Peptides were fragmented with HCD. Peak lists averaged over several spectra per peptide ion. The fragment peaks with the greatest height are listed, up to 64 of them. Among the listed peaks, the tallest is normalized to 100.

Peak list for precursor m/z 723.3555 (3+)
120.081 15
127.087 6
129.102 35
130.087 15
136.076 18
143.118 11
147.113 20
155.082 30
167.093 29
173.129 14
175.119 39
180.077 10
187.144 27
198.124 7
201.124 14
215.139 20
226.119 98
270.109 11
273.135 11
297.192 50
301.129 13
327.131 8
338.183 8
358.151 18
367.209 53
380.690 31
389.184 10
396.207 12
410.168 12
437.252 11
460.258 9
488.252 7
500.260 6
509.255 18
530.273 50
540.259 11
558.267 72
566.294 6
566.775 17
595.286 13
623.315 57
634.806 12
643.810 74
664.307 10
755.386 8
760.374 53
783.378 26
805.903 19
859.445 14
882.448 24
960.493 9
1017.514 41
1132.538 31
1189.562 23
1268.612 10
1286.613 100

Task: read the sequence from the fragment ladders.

The precursor at m/z 723.3555, charge 3+, has a neutral mass of 2167.045 Da.

For the y series, read from the C-terminus and start from water plus a proton (19.018):
y1 175.119: +156.101 = R
y2 338.183: +163.064 = Y
y3 437.252: +99.069 = V
y4 566.294: +129.042 = E
y5 623.315: +57.021 = G
y6 760.374: +137.059 = H
y7 859.445: +99.071 = V
y8 960.493: +101.048 = T
y9 1017.514: +57.021 = G
y10 1132.538: +115.024 = a gap consistent with D
y11 1189.562: +57.024 = G
y12 1286.613: +97.051 = P
Spacing between the final y ion and MH+: 881.44 = an unread stretch

b series, reading in from the N-terminus, initial value a proton (1.007):
b2 201.124: +200.117 = possibly L/I + S, or T + V
b? 558.267: +357.143 = an unread stretch
b? 783.378: +225.111 = possibly P + Q
b? 882.448: +99.070 = V

Sequence with mass gaps: [200.117 Da][357.143 Da][225.111 Da]VPG[115.024 Da]GTVHGEVYR.

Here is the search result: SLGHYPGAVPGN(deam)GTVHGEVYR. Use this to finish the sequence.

200.117 = SL (calculated 200.116)
357.143 = GHY (calculated 357.144)
225.111 = PGA (calculated 225.111)
115.024 = N(deam) (calculated 115.027)
The peptide's calculated mass is 2167.045 Da.

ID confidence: high, 99%
Interpreted peaks:
  1286.613 y12
  226.119 PGA internal
  643.810 y12++
  558.267 b5
  623.315 y5
  760.374 y6
  530.273 a5
  1017.514 y9
  175.119 y1
  380.690 y6++
  1132.538 y10
  155.082 PG internal
  783.378 b8
  882.448 b9
  1189.562 y11
  805.903 y16++
  136.076 immonium Y
  509.255 y9++
  358.151 GHY internal
  566.775 y10++
  173.129 a2
  859.445 y7
  201.124 b2
  595.286 y11++
  301.129 HY internal
  634.806 y12-H2O++
  270.109 PGN(deam) internal
  540.259 b5-H2O
  273.135 HY-CO internal
  437.252 y3
  1268.612 y12-H2O
  389.184 YPGA internal
  960.493 y8
  327.131 PGN(deam)G internal
  338.183 y2
  755.386 a8
  566.294 y4
  127.087 PG-CO internal
  500.260 y9-H2O++